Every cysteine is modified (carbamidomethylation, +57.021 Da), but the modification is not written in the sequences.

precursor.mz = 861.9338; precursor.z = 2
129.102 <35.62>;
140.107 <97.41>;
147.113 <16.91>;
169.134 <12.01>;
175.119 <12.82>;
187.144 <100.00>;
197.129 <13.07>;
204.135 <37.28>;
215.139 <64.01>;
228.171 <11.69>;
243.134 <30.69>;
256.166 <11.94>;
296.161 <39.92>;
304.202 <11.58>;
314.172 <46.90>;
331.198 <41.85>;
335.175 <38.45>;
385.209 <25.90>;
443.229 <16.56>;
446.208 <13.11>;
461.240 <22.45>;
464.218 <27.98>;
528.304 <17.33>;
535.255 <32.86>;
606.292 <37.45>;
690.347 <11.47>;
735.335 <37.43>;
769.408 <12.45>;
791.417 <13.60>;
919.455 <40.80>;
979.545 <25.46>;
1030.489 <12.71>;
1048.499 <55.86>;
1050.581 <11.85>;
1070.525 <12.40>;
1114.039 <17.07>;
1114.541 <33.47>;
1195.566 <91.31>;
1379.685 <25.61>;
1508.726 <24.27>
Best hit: TIEK[Propionyl]FEK[Propionyl]EAAEMGK [0.90]
Calculated monoisotopic mass: 1721.8546 Da
Backbone bonds with an ion: 12 of 13
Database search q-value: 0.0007
Measured neutral mass: 1721.853 Da
Annotated peaks: 147.113 [y1+]; 204.135 [y2+]; 335.175 [y3+]; 464.218 [y4+]; 535.255 [y5+]; 606.292 [y6+]; 735.335 [y7+]; 919.455 [y8+]; 1048.499 [y9+]; 1195.566 [y10+]; 1379.685 [y11+]; 690.347 [y11++]; 1508.726 [y12+]; 215.139 [b2+]; 528.304 [b4+]; 129.102 [y1-H2O+]; 446.208 [y4-H2O+]; 1030.489 [y9-H2O+]; 197.129 [b2-H2O+]; 187.144 [a2+]; 243.134 [internal IE]; 296.161 [internal EK[Propionyl]-H2O]; 314.172 [internal EK[Propionyl]]; 385.209 [internal K[Propionyl]EA]; 443.229 [internal EK[Propionyl]F-H2O]; 461.240 [internal EK[Propionyl]F]

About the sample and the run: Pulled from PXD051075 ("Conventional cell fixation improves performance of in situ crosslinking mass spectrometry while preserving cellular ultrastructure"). Organisms in this study: Escherichia coli and Homo sapiens. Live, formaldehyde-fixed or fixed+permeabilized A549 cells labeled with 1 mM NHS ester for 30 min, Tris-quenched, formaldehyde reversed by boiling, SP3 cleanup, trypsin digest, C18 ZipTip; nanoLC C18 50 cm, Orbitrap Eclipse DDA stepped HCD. Proteolytic enzyme: trypsin. For these measurements the instrument was Orbitrap Eclipse and fragmentation was done by HCD.